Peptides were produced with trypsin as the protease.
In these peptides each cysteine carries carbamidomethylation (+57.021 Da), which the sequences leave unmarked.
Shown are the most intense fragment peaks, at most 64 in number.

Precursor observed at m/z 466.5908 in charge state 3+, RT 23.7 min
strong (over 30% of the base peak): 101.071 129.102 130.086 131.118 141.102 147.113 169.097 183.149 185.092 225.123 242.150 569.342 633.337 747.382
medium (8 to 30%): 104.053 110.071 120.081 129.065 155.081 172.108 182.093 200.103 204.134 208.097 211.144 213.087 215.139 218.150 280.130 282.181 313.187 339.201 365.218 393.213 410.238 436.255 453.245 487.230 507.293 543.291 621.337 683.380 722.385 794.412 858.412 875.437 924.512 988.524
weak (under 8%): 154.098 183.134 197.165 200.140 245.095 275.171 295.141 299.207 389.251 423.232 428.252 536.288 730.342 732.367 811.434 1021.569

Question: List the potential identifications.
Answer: IQAPLQNPM[Oxidation]NKK (0.99)

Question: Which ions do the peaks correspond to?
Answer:
  101.071 Imm-Q
  104.053 Imm-M
  129.102 y_1-H2O
  130.086 y_1-NH3
  147.113 y_1
  225.123 b_2-NH3
  242.150 b_2
  282.181 APL internal
  313.187 b_3
  339.201 PLQ internal
  389.251 y_3
  393.213 b_4-NH3
  410.238 b_4
  453.245 PLQN internal
  487.230 PM[Oxidation]NK internal
  536.288 y_4
  543.291 y_9++
  569.342 y_5-CH4SO
  633.337 y_5
  683.380 y_6-CH4SO
  747.382 y_6
  858.412 y_7-NH3
  875.437 y_7
  988.524 y_8

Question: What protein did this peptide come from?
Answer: Polyisoprenoid-binding protein (HK440_07125, A0A0J8GYW4, Helicobacter pylori), residues 129 to 140; the same sequence is also encoded elsewhere (other genes: 33).

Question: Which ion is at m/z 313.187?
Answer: For m/z 313.187, the assignment is b_3: the first 3 residues (IQA), charge 1+.